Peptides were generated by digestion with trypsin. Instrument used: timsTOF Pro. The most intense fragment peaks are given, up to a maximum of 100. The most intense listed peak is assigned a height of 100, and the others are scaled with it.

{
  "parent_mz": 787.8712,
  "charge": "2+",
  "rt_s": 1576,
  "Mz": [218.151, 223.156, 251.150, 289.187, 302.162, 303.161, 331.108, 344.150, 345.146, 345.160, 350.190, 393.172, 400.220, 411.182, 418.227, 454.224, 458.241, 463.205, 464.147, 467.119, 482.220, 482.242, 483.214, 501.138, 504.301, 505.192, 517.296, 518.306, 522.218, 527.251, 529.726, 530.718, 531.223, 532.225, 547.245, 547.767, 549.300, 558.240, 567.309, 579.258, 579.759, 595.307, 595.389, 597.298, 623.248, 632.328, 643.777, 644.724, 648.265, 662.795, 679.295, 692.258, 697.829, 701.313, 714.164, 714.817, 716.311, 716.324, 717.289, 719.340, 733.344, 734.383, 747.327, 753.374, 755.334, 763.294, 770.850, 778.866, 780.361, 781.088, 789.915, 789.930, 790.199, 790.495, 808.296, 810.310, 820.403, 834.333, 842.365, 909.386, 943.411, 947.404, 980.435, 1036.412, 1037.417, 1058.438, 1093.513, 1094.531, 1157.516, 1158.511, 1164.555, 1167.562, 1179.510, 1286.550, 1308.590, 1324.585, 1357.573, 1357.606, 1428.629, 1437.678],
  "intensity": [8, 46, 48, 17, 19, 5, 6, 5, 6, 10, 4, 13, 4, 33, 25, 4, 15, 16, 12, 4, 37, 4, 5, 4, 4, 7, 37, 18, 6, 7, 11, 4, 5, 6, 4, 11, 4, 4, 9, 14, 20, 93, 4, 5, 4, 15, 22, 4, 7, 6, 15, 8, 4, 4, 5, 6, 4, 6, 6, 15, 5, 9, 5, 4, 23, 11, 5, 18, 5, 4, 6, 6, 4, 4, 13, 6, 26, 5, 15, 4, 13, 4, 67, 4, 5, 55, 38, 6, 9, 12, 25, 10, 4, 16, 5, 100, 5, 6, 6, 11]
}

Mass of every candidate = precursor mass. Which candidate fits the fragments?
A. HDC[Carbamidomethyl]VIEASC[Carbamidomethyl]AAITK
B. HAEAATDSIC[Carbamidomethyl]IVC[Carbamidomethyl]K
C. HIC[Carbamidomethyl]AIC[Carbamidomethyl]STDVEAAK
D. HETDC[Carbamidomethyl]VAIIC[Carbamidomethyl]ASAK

Pick C, HIC[Carbamidomethyl]AIC[Carbamidomethyl]STDVEAAK.

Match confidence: very strong, 99%
Explained peaks: [(218.151, "y2"), (289.187, "y3"), (418.227, "y4"), (517.296, "y5"), (632.328, "y6"), (820.403, "y8"), (980.435, "y9"), (1093.513, "y10"), (1164.555, "y11"), (1324.585, "y12"), (662.795, "y12++"), (1437.678, "y13"), (719.340, "y13++"), (251.150, "b2"), (411.182, "b3"), (482.220, "b4"), (595.307, "b5"), (755.334, "b6"), (842.365, "b7"), (943.411, "b8"), (1058.438, "b9"), (529.726, "b9++"), (1157.516, "b10"), (579.258, "b10++"), (1286.550, "b11"), (643.777, "b11++"), (1357.573, "b12"), (679.295, "b12++"), (1428.629, "b13"), (714.817, "b13++"), (400.220, "y4-H2O"), (393.172, "b3-H2O"), (463.205, "b8-H2O++"), (223.156, "a2"), (454.224, "a4"), (567.309, "a5"), (778.866, "precursor-H2O++"), (345.160, "internal-IC[Carbamidomethyl]A"), (458.241, "internal-IC[Carbamidomethyl]AI"), (464.147, "internal-C[Carbamidomethyl]STD"), (505.192, "internal-C[Carbamidomethyl]AIC[Carbamidomethyl]"), (579.759, "b10++ isotope"), (1158.511, "b10 isotope")]